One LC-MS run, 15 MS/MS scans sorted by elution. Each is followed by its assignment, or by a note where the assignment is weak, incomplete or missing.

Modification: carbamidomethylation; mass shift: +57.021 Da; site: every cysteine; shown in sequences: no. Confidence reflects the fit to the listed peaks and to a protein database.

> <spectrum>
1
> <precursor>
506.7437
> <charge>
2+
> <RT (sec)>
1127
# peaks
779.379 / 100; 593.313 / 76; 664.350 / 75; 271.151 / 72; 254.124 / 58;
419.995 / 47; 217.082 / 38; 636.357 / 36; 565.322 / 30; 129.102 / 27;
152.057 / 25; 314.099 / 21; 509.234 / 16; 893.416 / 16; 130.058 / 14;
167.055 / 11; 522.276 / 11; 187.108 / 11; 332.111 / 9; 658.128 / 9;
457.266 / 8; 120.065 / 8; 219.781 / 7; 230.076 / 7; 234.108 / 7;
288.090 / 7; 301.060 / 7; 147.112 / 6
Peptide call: NRPPGAADNT
Probability correct: 0.99
Peak identities: 120.065 y1, 217.082 y2-NH3, 230.076 DN internal, 234.108 y2, 254.124 b2-NH3, 271.151 b2, 332.111 y3-NH3, 509.234 PPGAAD internal, 522.276 b5, 565.322 a6, 593.313 b6, 636.357 a7, 664.350 b7, 779.379 b8, 893.416 b9

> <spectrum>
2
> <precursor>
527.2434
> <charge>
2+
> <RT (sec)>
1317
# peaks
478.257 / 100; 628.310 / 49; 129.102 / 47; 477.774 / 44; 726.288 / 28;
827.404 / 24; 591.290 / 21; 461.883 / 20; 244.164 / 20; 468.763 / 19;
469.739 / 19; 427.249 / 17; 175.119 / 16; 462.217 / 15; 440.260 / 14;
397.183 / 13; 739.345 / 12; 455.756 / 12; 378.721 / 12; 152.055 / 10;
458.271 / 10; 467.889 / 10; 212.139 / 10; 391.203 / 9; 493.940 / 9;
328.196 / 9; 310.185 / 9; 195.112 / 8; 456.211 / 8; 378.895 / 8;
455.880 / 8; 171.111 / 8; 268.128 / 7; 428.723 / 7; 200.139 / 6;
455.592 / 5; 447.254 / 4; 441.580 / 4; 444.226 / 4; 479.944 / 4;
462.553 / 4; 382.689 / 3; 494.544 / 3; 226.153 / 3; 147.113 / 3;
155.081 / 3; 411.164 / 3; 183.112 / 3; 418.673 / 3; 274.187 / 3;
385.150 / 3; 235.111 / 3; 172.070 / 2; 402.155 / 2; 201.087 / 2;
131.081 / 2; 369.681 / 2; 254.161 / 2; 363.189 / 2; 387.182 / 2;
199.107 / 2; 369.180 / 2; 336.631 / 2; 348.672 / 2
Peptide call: KAQPSMS[Phospho]PK
Probability correct: 0.98
Peak identities: 129.102 y1-H2O, 147.113 y1, 183.112 b2-NH3, 200.139 b2, 226.153 y2-H2O, 244.164 y2, 310.185 b3-H2O, 328.196 b3, 411.164 y3, 418.673 y7-H2O++, 444.226 y4-H3PO4, 478.257 p-H3PO4++, 628.310 y6-H3PO4, 726.288 y6, 827.404 y8-H3PO4

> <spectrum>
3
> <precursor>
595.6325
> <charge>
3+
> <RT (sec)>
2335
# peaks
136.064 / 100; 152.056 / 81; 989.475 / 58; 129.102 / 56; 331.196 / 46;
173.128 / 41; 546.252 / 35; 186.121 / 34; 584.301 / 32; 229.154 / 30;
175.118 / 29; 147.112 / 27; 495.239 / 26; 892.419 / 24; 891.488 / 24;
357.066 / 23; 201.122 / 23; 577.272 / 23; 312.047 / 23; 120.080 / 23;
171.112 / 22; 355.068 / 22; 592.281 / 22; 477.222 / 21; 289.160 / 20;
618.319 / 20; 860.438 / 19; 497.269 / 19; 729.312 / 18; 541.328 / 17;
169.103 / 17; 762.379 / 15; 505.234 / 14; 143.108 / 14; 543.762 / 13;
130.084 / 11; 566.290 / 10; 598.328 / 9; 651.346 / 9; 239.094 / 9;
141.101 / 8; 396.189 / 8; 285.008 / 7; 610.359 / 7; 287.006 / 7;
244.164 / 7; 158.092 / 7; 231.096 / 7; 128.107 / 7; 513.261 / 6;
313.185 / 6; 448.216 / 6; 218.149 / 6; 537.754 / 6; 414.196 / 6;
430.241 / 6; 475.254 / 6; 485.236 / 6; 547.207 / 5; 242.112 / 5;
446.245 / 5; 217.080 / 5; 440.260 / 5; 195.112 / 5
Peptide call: VATSTAAPPPPSS[Phospho]PLPSK
Probability correct: 0.90
Lower-ranked matches: VATSTAAPPPPS[Phospho]SPLPSK, probability 0.05
Peak identities (best match): 129.102 y1-H2O, 130.084 y1-NH3, 147.112 y1, 171.112 b2, 244.164 a3, 313.185 y3-H2O, 331.196 y3, 446.245 y9-H3PO4++, 495.239 y9++, 513.261 b6-H2O, 541.328 y5, 543.762 y10++, 584.301 b7-H2O, 592.281 y11++, 610.359 y6-H3PO4, 891.488 y9-H3PO4, 892.419 y8, 989.475 y9

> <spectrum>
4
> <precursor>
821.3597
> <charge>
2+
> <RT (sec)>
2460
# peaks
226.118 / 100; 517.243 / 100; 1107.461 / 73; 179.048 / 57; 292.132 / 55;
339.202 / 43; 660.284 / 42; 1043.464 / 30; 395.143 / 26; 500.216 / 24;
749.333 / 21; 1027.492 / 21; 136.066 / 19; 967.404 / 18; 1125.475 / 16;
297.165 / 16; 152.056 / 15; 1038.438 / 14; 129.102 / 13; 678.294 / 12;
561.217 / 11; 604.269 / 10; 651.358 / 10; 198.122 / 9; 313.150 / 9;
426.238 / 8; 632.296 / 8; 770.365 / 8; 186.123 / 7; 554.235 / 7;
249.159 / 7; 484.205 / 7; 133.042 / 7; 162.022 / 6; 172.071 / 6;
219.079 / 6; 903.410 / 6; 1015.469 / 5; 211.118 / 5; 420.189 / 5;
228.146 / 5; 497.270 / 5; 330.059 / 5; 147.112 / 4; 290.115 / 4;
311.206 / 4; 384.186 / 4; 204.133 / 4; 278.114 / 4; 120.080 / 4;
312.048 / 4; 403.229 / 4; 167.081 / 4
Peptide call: ARS[Phospho]PSVAAM[Oxidation]ASPQLC
Probability correct: 0.99
Peak identities: 133.042 imm. C(cam), 179.048 y1, 198.122 PQ-CO internal, 211.118 b2-NH3, 219.079 AM[Oxidation] internal, 226.118 PQ internal, 228.146 b2, 290.115 AAM[Oxidation] internal, 292.132 y2, 297.165 b3-H3PO4, 313.150 SPQ internal, 339.202 PQL internal, 384.186 ASPQ internal, 395.143 b3, 420.189 y3, 484.205 b9++, 500.216 y4-NH3, 517.243 y4, 554.235 b11-H2O++, 561.217 b5-H2O, 604.269 y5, 651.358 b7-H3PO4, 660.284 b6-H2O, 678.294 b6, 749.333 b7, 903.410 b9-CH4SO, 967.404 b9, 1027.492 b11-H3PO4, 1038.438 b10, 1107.461 b11-H2O, 1125.475 b11

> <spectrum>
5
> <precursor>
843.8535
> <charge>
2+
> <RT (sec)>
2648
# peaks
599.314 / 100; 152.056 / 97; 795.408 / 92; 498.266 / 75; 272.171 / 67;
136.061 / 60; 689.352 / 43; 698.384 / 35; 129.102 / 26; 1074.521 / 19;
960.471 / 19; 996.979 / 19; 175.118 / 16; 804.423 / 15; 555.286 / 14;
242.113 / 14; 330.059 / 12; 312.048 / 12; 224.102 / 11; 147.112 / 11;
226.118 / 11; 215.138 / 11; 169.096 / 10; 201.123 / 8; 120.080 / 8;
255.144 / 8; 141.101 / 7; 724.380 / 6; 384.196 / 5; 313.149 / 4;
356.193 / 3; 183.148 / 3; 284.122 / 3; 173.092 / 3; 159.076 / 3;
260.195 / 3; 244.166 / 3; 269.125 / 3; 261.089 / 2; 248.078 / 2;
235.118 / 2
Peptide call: ASTAS[Phospho]DNDFVTPEPR
Probability correct: 0.80
Lower-ranked matches: AST[Phospho]ASDNDFVTPEPR, probability 0.20
Peak identities (best match): 120.080 imm. F, 159.076 b2, 173.092 TA internal, 175.118 y1, 201.123 VT internal, 242.113 b3-H2O, 255.144 y2-NH3, 272.171 y2, 313.149 b4-H2O, 498.266 y4, 599.314 y5, 698.384 y6, 960.471 y8, 1074.521 y9

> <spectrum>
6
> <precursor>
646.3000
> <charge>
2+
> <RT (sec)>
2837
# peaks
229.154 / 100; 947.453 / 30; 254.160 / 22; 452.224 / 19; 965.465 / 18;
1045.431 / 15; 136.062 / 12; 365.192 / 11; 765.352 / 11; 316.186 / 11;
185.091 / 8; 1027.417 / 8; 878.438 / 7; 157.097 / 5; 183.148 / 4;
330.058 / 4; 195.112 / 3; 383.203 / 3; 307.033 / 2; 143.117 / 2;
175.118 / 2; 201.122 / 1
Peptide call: RPES[Phospho]PSEISPI
Probability correct: 0.95
Peak identities: 157.097 PS-CO internal, 185.091 PS internal, 201.122 IS internal, 229.154 y2, 254.160 b2, 316.186 y3, 365.192 b3-H2O, 383.203 b3, 452.224 b4-H3PO4, 765.352 b7-H3PO4, 878.438 b8-H3PO4, 965.465 b9-H3PO4, 1045.431 b9-H2O

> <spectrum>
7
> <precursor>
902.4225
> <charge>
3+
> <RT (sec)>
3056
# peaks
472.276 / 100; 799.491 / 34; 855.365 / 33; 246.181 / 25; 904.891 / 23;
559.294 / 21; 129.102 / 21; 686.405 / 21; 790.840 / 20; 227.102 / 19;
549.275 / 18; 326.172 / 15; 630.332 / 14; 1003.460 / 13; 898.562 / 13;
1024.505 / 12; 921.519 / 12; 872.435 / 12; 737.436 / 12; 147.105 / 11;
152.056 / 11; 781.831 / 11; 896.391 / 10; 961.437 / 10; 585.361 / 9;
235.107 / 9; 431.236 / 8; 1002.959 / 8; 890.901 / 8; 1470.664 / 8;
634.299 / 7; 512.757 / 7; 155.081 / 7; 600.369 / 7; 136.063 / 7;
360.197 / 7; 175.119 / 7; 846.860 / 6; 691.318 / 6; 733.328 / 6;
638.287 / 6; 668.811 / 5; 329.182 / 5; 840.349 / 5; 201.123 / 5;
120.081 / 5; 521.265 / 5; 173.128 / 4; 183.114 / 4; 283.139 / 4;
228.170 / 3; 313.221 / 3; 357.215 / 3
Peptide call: KALSSLHGDDQDS[Phospho]EDEVLTIPEVK
Probability correct: 0.99
Peak identities: 129.102 y1-H2O, 173.128 LS-CO internal, 183.114 b2-NH3, 201.123 LS internal, 227.102 PE internal, 228.170 y2-H2O, 246.181 y2, 313.221 b3, 326.172 PEV internal, 357.215 y3-H2O, 472.276 y4, 512.757 b10++, 585.361 y5, 600.369 b6, 634.299 b12++, 668.811 b13-H3PO4++, 686.405 y6, 733.328 b14-H3PO4++, 737.436 b7, 790.840 b15-H3PO4++, 799.491 y7, 855.365 b16-H3PO4++, 898.562 y8, 904.891 b17-H3PO4++, 961.437 b18-H3PO4++, 1024.505 b10

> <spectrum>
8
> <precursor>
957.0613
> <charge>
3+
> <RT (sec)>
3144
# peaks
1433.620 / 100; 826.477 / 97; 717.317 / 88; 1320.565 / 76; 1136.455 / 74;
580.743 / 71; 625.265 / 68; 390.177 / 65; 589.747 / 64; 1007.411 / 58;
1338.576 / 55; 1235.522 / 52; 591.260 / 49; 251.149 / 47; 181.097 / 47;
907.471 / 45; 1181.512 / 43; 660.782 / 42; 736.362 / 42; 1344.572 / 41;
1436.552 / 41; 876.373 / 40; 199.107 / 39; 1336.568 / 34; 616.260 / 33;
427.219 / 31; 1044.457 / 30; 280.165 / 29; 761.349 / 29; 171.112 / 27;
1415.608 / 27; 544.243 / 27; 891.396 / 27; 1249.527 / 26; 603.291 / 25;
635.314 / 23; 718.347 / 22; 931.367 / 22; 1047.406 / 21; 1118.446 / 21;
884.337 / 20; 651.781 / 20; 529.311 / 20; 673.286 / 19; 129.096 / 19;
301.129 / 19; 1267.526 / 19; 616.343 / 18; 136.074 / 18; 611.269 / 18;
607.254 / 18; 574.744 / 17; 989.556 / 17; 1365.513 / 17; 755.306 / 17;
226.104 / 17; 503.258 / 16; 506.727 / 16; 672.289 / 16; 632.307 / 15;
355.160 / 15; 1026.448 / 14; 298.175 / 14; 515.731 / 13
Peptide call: LHGPTETS[Phospho]SCSGAAPTVEMDEELHYA
Probability correct: 0.40
Lower-ranked matches: LHGPTETSS[Phospho]CSGAAPTVEMDEELHYA, probability 0.30; LHGPTETSSCS[Phospho]GAAPTVEMDEELHYA, probability 0.25
Peak identities (best match): 136.074 imm. Y, 171.112 PT-CO internal, 181.097 PT-H2O internal, 199.107 PT internal, 251.149 b2, 280.165 PTV-H2O internal, 298.175 PTV internal, 301.129 HY internal, 390.177 y3, 427.219 PTVE internal, 503.258 y4, 632.307 y5, 635.314 b6, 673.286 PTVEMD internal, 717.317 y12++, 718.347 b7-H2O, 736.362 b7, 761.349 y6, 876.373 y7, 1007.411 y8, 1118.446 y9-H2O, 1136.455 y9, 1235.522 y10, 1267.526 b13-H3PO4, 1336.568 y11, 1338.576 b14-H3PO4, 1365.513 b13, 1415.608 y12-H2O, 1433.620 y12, 1436.552 b14

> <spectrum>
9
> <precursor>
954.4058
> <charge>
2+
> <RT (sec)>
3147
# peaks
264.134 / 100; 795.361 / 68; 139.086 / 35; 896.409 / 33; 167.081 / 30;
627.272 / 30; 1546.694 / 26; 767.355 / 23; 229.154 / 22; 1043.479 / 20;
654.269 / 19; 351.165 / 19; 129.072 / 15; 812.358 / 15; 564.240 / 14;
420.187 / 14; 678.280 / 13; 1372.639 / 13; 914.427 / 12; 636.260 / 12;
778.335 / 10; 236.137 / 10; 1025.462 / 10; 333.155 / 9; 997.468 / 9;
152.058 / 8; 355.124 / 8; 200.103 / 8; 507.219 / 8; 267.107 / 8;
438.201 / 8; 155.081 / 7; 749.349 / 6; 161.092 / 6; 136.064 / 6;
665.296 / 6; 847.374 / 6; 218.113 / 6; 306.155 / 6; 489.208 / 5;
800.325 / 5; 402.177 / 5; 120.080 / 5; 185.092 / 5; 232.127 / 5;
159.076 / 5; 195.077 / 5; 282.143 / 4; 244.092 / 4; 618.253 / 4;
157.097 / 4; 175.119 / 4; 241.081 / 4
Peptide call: S[Phospho]PPSSSEIFTPAHEENV
Probability correct: 0.65
Lower-ranked matches: SPPS[Phospho]SSEIFTPAHEENV, probability 0.20; SPPSS[Phospho]SEIFTPAHEENV, probability 0.05
Peak identities (best match): 120.080 imm. F, 157.097 PS-CO internal, 167.081 b2-H3PO4, 185.092 PS internal, 232.127 y2, 244.092 EN internal, 264.134 b3-H3PO4, 267.107 HE internal, 282.143 PPS internal, 306.155 PAH internal, 351.165 b4-H3PO4, 438.201 b5-H3PO4, 564.240 PAHEE internal, 627.272 y5, 654.269 b7-H3PO4, 678.280 PAHEEN internal, 767.355 b8-H3PO4, 778.335 y7-NH3, 795.361 y7, 896.409 y8, 914.427 b9-H3PO4, 1025.462 y9-H2O, 1043.479 y9, 1372.639 y12, 1546.694 y14

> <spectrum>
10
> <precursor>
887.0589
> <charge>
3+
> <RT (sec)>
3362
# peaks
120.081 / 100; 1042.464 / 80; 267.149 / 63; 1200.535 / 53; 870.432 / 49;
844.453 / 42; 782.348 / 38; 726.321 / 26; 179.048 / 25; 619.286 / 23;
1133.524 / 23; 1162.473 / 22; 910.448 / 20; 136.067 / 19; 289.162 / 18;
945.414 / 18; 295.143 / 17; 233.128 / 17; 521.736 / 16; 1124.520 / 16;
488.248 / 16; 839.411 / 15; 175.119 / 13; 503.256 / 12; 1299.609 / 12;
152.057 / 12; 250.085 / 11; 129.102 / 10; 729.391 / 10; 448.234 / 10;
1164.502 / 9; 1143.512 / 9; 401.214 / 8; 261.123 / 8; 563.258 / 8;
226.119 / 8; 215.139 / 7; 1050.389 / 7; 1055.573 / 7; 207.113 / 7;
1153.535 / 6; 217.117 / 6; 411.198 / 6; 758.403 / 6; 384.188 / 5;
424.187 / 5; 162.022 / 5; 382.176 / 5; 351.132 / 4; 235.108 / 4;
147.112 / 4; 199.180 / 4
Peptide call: FFSSETTAAHS[Phospho]LVGTPYYMSPER at M+1
Probability correct: 0.50
Lower-ranked matches: FFSS[Phospho]ETTAAHSLVGTPYYMSPER at M+1, probability 0.20; FFSSET[Phospho]TAAHSLVGTPYYMSPER at M+1, probability 0.15; FFSSETT[Phospho]AAHSLVGTPYYMSPER at M+1, probability 0.10
Peak identities (best match): 120.081 imm. F, 175.119 y1, 207.113 FS-CO internal, 233.128 PY-CO internal, 235.108 FS internal, 261.123 PY internal, 267.149 a2, 295.143 b2, 382.176 b3, 384.188 y3-NH3, 401.214 y3, 424.187 PYY internal, 488.248 y4, 521.736 y8++, 563.258 y9-H2O++, 619.286 y5, 782.348 y6, 945.414 y7, 1042.464 y8, 1133.524 y21-H3PO4++, 1143.512 y9, 1200.535 y10, 1299.609 y11

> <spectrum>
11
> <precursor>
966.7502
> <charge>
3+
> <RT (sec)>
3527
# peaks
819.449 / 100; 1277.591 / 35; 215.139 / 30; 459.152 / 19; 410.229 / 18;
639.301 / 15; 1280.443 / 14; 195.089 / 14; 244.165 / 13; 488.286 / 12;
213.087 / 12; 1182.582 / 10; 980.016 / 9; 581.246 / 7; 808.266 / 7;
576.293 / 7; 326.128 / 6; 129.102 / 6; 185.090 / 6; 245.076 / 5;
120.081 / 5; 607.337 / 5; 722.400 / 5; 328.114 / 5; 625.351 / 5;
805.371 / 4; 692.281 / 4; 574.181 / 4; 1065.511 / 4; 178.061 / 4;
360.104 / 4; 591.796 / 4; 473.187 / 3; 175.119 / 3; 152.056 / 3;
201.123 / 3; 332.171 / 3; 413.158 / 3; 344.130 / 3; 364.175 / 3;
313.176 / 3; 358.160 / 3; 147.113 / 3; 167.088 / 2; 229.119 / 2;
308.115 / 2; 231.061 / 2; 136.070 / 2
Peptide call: GHMSS[Phospho]VELDDELLDPDMDPPHPFPK
Probability correct: 0.85
Lower-ranked matches: GHMS[Phospho]SVELDDELLDPDMDPPHPFPK, probability 0.10
Peak identities (best match): 120.081 imm. F, 129.102 y1-H2O, 147.113 y1, 185.090 DP-CO internal, 195.089 b2, 201.123 VE-CO internal, 213.087 DP internal, 229.119 VE internal, 231.061 DD internal, 244.165 y2, 245.076 DE internal, 308.115 b3-H2O, 313.176 y5++, 326.128 b3, 328.114 DPD internal, 332.171 PPH internal, 358.160 ELD internal, 360.104 DDE internal, 410.229 y7++, 413.158 b4, 459.152 DPDM internal, 473.187 ELDD internal, 488.286 y4, 576.293 PPHPF internal, 581.246 b6-H3PO4, 625.351 y5, 639.301 y11++, 722.400 y6, 808.266 b7, 819.449 y7, 1065.511 y9, 1277.591 y11, 1280.443 b11

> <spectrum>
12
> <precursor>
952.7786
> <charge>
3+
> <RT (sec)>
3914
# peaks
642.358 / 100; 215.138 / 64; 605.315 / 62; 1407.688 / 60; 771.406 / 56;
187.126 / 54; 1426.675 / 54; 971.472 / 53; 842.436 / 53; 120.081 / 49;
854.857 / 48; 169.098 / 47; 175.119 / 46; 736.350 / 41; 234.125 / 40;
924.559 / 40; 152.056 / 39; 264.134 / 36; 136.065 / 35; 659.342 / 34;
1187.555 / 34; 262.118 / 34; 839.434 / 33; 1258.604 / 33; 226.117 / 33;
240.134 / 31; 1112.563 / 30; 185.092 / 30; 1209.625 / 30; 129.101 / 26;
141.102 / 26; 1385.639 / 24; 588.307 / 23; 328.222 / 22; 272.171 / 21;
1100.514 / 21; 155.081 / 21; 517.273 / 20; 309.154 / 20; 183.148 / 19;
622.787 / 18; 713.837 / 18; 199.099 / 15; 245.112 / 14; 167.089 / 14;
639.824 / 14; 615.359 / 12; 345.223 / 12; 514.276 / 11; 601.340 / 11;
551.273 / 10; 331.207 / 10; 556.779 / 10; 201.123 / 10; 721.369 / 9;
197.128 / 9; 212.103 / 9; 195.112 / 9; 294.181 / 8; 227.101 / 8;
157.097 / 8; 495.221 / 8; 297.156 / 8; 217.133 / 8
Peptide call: NFSTATSLSDLTIES[Phospho]PPNELAAGEGVR
Probability correct: 0.80
Peak identities: 120.081 imm. F, 175.119 y1, 234.125 a2, 262.118 b2, 309.154 PPN internal, 328.222 LTI internal, 331.207 y3, 517.273 y5, 556.779 y11++, 588.307 y6, 605.315 y12++, 639.824 y13-H3PO4++, 659.342 y7, 1112.563 y11, 1209.625 y12, 1407.688 y14-H3PO4

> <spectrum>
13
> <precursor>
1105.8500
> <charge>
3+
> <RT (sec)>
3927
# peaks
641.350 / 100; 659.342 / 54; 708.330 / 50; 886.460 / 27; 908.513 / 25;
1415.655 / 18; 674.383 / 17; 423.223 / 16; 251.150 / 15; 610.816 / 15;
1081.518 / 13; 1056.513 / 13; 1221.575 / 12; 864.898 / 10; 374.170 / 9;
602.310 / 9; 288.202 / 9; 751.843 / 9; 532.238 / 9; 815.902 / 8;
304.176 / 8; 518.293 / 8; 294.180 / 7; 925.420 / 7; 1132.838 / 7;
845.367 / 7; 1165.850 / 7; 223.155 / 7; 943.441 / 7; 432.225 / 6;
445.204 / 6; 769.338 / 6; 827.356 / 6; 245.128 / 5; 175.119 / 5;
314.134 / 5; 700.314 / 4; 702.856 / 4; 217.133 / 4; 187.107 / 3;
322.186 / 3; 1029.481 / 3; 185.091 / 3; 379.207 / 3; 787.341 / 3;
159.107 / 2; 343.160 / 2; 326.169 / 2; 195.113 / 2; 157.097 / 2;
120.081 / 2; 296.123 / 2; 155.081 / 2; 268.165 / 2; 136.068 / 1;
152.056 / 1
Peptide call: SVVQDEEVGLPFEASPESPPPAS[Phospho]PDGVTEIR
Probability correct: 0.90
Peak identities: 120.081 imm. F, 157.097 VG internal, 175.119 y1, 185.091 SP internal, 187.107 b2, 195.113 PP internal, 217.133 PF-CO internal, 245.128 PF internal, 268.165 b3-H2O, 288.202 y2, 296.123 SPE-H2O internal, 314.134 SPE internal, 343.160 VQD internal, 374.170 PFE internal, 445.204 PFEA internal, 518.293 y4, 532.238 PFEAS internal, 610.816 y12-H3PO4++, 659.342 y13-H3PO4++, 674.383 y6, 702.856 y14-H3PO4++, 708.330 y13++, 751.843 y14++, 769.338 b7-H2O, 787.341 b7, 815.902 y16-H3PO4++, 864.898 y16++, 886.460 y8, 925.420 b9-H2O, 943.441 b9, 1056.513 b10, 1081.518 y21-H3PO4++, 1415.655 y13

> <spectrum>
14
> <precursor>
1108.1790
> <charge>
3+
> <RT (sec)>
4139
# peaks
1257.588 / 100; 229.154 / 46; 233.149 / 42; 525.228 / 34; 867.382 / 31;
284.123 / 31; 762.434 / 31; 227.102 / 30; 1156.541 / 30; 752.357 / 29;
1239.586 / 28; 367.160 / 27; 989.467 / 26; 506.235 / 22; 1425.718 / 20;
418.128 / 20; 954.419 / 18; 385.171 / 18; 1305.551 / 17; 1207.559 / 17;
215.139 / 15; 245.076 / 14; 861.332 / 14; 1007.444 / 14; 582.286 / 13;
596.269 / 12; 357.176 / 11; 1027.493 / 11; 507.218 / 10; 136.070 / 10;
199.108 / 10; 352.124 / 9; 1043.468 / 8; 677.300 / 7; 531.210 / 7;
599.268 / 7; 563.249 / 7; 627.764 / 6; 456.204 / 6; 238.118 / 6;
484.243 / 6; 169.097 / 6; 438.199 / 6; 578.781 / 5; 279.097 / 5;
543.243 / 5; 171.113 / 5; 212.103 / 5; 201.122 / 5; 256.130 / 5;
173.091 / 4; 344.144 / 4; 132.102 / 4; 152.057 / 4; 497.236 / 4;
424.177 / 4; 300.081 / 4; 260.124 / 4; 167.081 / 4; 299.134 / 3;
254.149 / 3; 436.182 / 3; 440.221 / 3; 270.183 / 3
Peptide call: LAS[Phospho]PSGSTSSGLEVVAPEGTSAPGGGPGTLDDSATI
Probability correct: 0.80
Peak identities: 132.102 y1, 212.103 PGG internal, 215.139 y2-H2O, 233.149 y2, 254.149 b3-H3PO4, 260.124 TSA internal, 284.123 PEG internal, 344.144 LDD internal, 352.124 b3, 357.176 TSAP internal, 385.171 PEGT internal, 506.235 y5, 582.286 b7-H3PO4, 989.467 y10, 1027.493 b12-H3PO4, 1156.541 b13-H3PO4, 1239.586 y14-H2O, 1257.588 y14, 1425.718 b16-H3PO4

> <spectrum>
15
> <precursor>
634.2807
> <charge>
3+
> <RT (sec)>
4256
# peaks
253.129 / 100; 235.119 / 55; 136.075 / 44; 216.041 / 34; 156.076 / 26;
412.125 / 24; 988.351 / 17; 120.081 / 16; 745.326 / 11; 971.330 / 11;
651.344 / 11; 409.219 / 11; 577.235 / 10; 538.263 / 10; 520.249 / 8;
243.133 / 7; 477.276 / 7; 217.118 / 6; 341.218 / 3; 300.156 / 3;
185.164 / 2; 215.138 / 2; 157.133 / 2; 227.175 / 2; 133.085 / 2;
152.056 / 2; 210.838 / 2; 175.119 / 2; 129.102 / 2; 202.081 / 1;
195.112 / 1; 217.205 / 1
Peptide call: NSFNNPAY[Phospho]YVLEGVPH
Probability correct: 0.90
Lower-ranked matches: NSFNNPAYY[Phospho]VLEGVPH, probability 0.05
Peak identities (best match): 120.081 imm. F, 136.075 imm. Y, 156.076 y1, 202.081 b2, 215.138 LE-CO internal, 216.041 imm. Y(ph), 235.119 y2-H2O, 243.133 LE internal, 253.129 y2, 300.156 LEG internal, 409.219 y4, 412.125 PAY[Phospho] internal, 520.249 y5-H2O, 538.263 y5, 577.235 b5, 651.344 y6, 745.326 b7, 971.330 b8-NH3, 988.351 b8

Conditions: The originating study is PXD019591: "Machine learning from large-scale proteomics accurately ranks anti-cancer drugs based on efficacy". Source species: Homo sapiens. Conditions of this sample: material: cancer cell line. Proteins were digested with trypsin. Measurements were performed with Q Exactive Plus as the instrument.